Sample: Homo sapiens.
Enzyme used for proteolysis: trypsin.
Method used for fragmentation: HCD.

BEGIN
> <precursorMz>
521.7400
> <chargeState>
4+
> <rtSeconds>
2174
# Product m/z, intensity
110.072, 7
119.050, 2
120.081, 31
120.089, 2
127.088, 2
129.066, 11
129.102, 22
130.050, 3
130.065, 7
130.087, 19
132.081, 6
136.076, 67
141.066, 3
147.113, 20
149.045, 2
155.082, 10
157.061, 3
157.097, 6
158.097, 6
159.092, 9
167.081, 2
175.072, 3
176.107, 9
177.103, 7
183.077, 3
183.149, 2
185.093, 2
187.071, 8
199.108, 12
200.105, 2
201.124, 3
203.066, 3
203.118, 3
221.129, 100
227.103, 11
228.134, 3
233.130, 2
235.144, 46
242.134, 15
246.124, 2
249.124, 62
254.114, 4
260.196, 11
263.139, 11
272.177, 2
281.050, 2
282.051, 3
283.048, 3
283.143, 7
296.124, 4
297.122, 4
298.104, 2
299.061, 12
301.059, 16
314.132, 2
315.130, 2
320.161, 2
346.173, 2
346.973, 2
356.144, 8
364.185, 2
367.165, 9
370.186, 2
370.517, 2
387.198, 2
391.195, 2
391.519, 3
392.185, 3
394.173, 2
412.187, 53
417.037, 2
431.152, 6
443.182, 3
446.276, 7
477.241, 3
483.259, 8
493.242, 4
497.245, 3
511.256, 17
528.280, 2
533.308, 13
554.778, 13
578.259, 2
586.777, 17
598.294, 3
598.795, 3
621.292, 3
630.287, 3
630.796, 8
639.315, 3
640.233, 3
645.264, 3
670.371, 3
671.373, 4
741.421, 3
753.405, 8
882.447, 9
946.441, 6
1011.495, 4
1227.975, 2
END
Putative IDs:
#1 TFYVQADSPEEM[Oxidation]HSWIK (prob. 0.99)
Elemental formula: C94H134N22O30S; Calculated mass: 2082.9357 Da; Precursor error: -2.3 ppm; Share of listed intensity explained: 73%; Bonds covered: 12 of 16; Protein: Pleckstrin homology domain-containing family A member 1 (PLEKHA1, Q9HB21); Location: 266-282; Measured neutral mass: 2082.931 Da; Order taken from the database: T1-F2, A6-D7, P9-E10, E11-M12
Ion assignments: y_1 +K = 147.113; y_2 +I = 260.196; y_3 +W = 446.276; y_4 +S = 533.308; y_5 +H = 670.371; y_7 +EM[Oxidation] = 946.441; y_9^2 +PE = 586.777; y_9^3 = 391.519; y_10^2 +S = 630.287; b_2 +TF = 249.124; b_3 +Y = 412.187; b_4 +V = 511.256; b_5 +Q = 639.315; y_1-H2O = 129.102; y_1-NH3 = 130.087; y_6-CH4SO = 753.405; y_7-CH4SO = 882.447; y_8-CH4SO = 1011.495; y_9-CH4SO^2 = 554.778; y_9-NH3^2 = 578.259; y_10-CH4SO^2 = 598.294; b_3-H2O = 394.173; b_4-H2O = 493.242; a_2 = 221.129; a_4 = 483.259; int SP-CO = 157.097; int SP-H2O = 167.081; int DS-CO = 175.072; int SP = 185.093; int AD = 187.071; int PE-CO = 199.108; int DS = 203.066; int PE = 227.103; int VQ = 228.134; int YV-CO = 235.144; int YV = 263.139; int QAD = 315.130; int PEE = 356.144; int YVQ = 391.195; imm(H) = 110.072; imm(F) = 120.081; imm(Y) = 136.076; imm(W) = 159.092; y_10-CH4SO^2 13C = 598.795